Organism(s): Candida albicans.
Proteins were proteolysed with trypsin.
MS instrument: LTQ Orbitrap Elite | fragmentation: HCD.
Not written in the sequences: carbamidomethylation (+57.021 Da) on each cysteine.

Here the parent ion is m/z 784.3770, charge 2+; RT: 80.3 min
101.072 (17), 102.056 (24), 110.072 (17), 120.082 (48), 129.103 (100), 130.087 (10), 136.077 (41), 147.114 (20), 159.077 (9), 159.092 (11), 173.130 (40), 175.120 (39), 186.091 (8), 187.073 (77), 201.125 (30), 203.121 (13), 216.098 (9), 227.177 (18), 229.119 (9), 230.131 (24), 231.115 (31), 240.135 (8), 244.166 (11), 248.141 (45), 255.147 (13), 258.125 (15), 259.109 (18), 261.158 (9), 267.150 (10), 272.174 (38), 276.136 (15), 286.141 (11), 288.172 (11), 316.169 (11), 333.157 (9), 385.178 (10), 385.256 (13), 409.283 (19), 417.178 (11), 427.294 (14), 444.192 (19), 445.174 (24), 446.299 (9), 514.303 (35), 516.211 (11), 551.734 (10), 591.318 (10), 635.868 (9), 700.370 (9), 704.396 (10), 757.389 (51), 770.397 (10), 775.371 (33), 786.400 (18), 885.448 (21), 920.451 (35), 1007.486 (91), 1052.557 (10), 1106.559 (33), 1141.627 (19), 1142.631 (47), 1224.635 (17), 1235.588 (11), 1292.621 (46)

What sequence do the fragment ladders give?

Precursor at m/z 784.3770 and 2+, hence neutral mass 1566.739 Da.

From a start of water plus a proton (19.018), the y ions read from the C-terminal end:
y1 175.120: +156.102 = R
y2 272.174: +97.054 = P
y3 385.256: +113.082 = L/I
y4 514.303: +129.047 = E
y ion 700.370: +186.067 = a gap that fits W, or A + D, or E + G (order open)
y ion 757.389: +57.019 = G
y ion 920.451: +163.062 = Y
y ion 1007.486: +87.035 = S
y ion 1106.559: +99.073 = V
y ion 1235.588: +129.029 = E
y ion 1292.621: +57.033 = G
The gap from the last y ion to the whole peptide (MH+) is 275.13, which corresponds to a gap that fits F + Q, or K + M(+15.99) (order open)

Here is the b series, read from the N-terminus and starting from a proton (1.007):
b2 276.136: +275.129 = a gap that fits F + Q, or K + M(+15.99) (order open)
b3 333.157: +57.021 = G

That gives [gap 275.129]GEVSYG[gap 186.067]ELPR; these steps do not settle the rest. Each L may be isoleucine.

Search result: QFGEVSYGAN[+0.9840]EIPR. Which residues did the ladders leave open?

275.129: QF, 275.127 by calculation
186.067: AN[+0.9840], 186.064 by calculation
Whole peptide: calculated 1566.731 Da, measured 1566.739.

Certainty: 0.98
Ions assigned: 175.120: y1 | 272.174: y2 | 385.256: y3 | 514.303: y4 | 700.370: y6 | 757.389: y7 | 920.451: y8 | 1007.486: y9 | 1106.559: y10 | 1235.588: y11 | 1292.621: y12 | 276.136: b2 | 333.157: b3 | 255.147: y2-NH3 | 258.125: b2-H2O | 259.109: b2-NH3 | 444.192: b4-H2O | 445.174: b4-NH3 | 101.072: a1 | 248.141: a2 | 775.371: precursor-H2O^2 | 159.077: int GE-CO | 187.073: int GE | 201.125: int EV-CO | 229.119: int EV | 286.141: int GEV | 102.056: imm(E) | 120.082: imm(F) | 136.077: imm(Y)